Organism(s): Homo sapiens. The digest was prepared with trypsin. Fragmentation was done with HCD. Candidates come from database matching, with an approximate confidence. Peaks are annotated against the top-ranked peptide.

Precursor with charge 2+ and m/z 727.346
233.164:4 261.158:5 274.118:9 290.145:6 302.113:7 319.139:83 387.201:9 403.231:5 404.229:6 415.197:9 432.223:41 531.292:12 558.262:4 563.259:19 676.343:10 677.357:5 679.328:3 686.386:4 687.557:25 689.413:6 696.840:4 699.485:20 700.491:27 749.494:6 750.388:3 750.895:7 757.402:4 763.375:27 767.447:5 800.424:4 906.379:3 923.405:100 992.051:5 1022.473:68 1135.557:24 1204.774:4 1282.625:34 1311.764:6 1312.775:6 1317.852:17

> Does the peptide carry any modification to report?
Yep: carbamylation on the N-terminus, carbamidomethylation on C5 and carbamidomethylation on C8.

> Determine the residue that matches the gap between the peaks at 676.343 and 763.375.
Gap: 87.032 | Match: serine (S) | Residue mass: 87.032

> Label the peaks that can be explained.
290.15 is y2 +DR, 403.23 is y3 +L, 563.26 is y4 +C(cam), 676.34 is y5 +I, 763.38 is y6 +S, 923.41 is y7 +C(cam), 1022.47 is y8 +V, 1135.56 is y9 +L, 1282.63 is y10 +F, 319.14 is b2 +(carb)-QF, 432.22 is b3 +L, 531.29 is b4 +V, 906.38 is y7-NH3, 302.11 is b2-NH3, 415.20 is b3-NH3, 404.23 is a3, 233.16 is int. FL-CO, 261.16 is int. FL

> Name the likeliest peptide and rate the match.
(carb)-QFLVC(cam)SIC(cam)LDR
Confidence: 99%
Alternatives: n/a

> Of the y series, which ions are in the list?
y2, y3, y4, y5, y6, y7, y8, y9 and y10.